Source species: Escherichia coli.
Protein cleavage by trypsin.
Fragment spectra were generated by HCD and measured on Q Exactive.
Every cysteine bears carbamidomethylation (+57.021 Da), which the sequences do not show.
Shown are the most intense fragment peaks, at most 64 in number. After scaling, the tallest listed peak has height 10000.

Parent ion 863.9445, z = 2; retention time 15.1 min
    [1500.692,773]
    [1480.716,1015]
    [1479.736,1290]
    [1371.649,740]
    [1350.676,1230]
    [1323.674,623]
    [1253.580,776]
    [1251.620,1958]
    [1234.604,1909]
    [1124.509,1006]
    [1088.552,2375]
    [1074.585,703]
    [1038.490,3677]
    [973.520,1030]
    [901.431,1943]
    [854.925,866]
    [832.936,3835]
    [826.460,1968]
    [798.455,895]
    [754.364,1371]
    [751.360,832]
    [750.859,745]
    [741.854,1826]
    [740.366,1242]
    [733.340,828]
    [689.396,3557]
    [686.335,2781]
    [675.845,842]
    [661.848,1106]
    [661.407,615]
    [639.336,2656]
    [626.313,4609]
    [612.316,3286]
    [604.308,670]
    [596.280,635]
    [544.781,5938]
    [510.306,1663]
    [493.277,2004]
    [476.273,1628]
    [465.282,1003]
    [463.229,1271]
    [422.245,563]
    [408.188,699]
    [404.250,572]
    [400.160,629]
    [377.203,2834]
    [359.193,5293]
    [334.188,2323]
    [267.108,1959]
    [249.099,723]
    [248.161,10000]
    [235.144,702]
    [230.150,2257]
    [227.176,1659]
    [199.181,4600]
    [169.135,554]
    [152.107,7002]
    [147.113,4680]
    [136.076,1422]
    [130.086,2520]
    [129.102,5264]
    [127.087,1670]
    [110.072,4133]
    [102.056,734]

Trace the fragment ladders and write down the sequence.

The precursor at m/z 863.9445 with charge 2+ has a neutral mass of 1725.874 Da.

y ladder (C-terminus first), start = water + proton (19.018):
y1 147.113: +128.095 = K
y2 248.161: +101.048 = T
y3 377.203: +129.042 = E
y4 476.273: +99.070 = V
y5 639.336: +163.063 = Y
y6 754.364: +115.028 = D
y7 901.431: +147.067 = F
y8 1038.490: +137.059 = H
y? 1234.604: +196.114 = a gap (could be P + V, in either order)
y? 1500.692: +266.088 = a gap (could be E + H, in either order)
Mass difference, last y ion to MH+: 226.19 = an unresolved gap

b series, reading in from the N-terminus, initial value a proton (1.007):
b2 227.176: +226.169 = a gap consistent with L/I + L/I
b4 493.277: +266.101 = a gap (could be E + H, in either order)
b? 689.396: +196.119 = a gap (could be P + V, in either order)
b? 826.460: +137.064 = H
b? 973.520: +147.060 = F
b? 1088.552: +115.032 = D
b? 1251.620: +163.068 = Y
b? 1350.676: +99.056 = V
b? 1479.736: +129.060 = E
Last b ion to MH+ minus water: 229.14 = a gap (could be K + T, in either order)

Putting the steps together: [226.169][266.101][196.119]HFDYVETK. This is not a full sequence.

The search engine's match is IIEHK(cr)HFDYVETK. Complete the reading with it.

II accounts for the 226.169 gap (calc. 226.168).
EH accounts for the 266.101 gap (calc. 266.102).
K(cr) accounts for the 196.119 gap (calc. 196.121).
Total: 1725.873 Da calculated, 1725.874 Da from the precursor.

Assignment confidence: 0.99
Explained peaks: 248.16 = y2; 544.78 = b8 2+; 359.19 = y3-H2O; 129.10 = y1-H2O; 147.11 = y1; 626.31 = b9 2+; 199.18 = a2; 110.07 = H immonium; 1038.49 = y8; 689.40 = b5; 377.20 = y3; 686.34 = y10 2+; 639.34 = y5; 130.09 = y1-NH3; 1088.55 = b8; 334.19 = internal HK(cr); 230.15 = y2-H2O; 493.28 = b4; 826.46 = b6; 267.11 = internal EH; 1251.62 = b9; 901.43 = y7; 1234.60 = y9; 741.85 = y11-H2O 2+; 227.18 = b2; 476.27 = y4; 136.08 = Y immonium; 754.36 = y6; 1479.74 = b11; 463.23 = internal EHK(cr); 740.37 = b11 2+; 1350.68 = b10; 973.52 = b7; 465.28 = a4; 675.85 = b10 2+; 751.36 = y11 2+ M+1; 1500.69 = y11; 750.86 = y11 2+; 102.06 = E immonium; 249.10 = internal EH-H2O; 596.28 = internal K(cr)HFD; 400.16 = internal HFD; 661.41 = a5